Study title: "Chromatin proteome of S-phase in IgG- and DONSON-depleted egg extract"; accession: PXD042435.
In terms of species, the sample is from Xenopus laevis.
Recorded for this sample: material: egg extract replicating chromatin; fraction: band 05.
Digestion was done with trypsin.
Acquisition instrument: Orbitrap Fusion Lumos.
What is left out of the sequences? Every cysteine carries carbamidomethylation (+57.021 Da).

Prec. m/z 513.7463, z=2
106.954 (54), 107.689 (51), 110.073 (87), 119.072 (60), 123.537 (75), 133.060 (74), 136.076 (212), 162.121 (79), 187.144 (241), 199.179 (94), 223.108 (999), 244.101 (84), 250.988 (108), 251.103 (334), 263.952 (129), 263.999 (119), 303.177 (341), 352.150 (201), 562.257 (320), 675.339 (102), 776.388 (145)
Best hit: SYTLGSDQR (prob. 0.99)
Mods: none
Theoretical neutral mass: 1025.4778 Da
Bond coverage: 4 of 8
Neutral mass: 1025.478 Da
Ion assignments: y2 +QR (303.177), y5 +GSD (562.257), y6 +L (675.339), y7 +T (776.388), b2 +SY (251.103), b3 +T (352.150), a2 (223.108), imm Y (136.076)